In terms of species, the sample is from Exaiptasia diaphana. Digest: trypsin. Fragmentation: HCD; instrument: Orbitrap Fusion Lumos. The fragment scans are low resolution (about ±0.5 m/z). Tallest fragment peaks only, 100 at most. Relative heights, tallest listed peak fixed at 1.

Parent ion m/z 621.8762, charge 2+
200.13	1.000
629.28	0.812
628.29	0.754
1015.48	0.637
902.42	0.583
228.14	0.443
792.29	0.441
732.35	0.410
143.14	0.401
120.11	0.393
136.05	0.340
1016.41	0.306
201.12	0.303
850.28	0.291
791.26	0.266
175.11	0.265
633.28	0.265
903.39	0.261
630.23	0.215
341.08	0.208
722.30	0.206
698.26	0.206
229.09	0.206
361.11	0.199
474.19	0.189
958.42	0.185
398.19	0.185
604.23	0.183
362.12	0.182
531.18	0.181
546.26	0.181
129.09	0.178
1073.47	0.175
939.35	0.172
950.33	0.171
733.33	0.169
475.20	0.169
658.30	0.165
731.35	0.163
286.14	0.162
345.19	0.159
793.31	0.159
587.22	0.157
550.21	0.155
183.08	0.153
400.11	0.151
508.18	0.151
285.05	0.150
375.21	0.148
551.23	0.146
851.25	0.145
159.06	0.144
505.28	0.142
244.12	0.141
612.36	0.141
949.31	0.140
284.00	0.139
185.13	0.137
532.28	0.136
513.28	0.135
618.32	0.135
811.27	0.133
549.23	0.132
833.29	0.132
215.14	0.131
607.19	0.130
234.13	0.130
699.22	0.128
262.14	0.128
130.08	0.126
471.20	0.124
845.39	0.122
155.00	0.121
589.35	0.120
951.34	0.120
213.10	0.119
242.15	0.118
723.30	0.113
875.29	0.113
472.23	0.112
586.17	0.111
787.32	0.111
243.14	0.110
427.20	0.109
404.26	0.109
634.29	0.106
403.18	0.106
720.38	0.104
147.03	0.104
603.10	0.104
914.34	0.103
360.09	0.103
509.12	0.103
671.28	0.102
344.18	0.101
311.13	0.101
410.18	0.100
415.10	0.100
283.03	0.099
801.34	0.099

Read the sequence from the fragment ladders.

From precursor m/z 621.8762 and charge 2+, the neutral mass comes to 1241.738 Da.

In the y series, reading runs from the C-terminus and begins at water plus a proton (19.018):
y1 147.03: +128.01 = K/Q
y2 234.13: +87.10 = S
y3 362.12: +127.99 = K/Q
y4 475.20: +113.08 = L/I
y5 546.26: +71.06 = A
y6 633.28: +87.02 = S
y7 732.35: +99.07 = V
y8 845.39: +113.04 = L/I
y9 902.42: +57.03 = G
y10 1015.48: +113.06 = L/I
The last y ion falls 227.27 short of MH+, which corresponds to perhaps A + R, or K/Q + V, or L/I + N (order unknown)

b-ion series, N-terminus onward, starting at 1.007 (a proton):
b2 228.14: +227.13 = perhaps A + R, or K/Q + V, or L/I + N (order unknown)
b3 341.08: +112.94 = L/I
b4 398.19: +57.11 = G

Reading, N- to C-terminus: [227.13 Da]LGLVSAL(K/Q)S(K/Q) (unresolved stretches are given as masses). L = Leu or Ile.

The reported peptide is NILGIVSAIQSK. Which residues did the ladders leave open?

227.13 Da is NI, whose residues add up to 227.127.
The whole peptide comes to 1241.734 Da, against 1241.738 measured.

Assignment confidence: 99%
Fragment assignments:
| m/z | ion |
|---|---|
| 147.03 | y1 |
| 200.13 | a2 |
| 228.14 | b2 |
| 234.13 | y2 |
| 341.08 | b3 |
| 362.12 | y3 |
| 398.19 | b4 |
| 475.20 | y4 |
| 546.26 | y5 |
| 633.28 | y6 |
| 634.29 | y6 isotope |
| 732.35 | y7 |
| 733.33 | y7 isotope |
| 845.39 | y8 |
| 902.42 | y9 |
| 903.39 | y9 isotope |
| 1015.48 | y10 |
| 1016.41 | y10 isotope |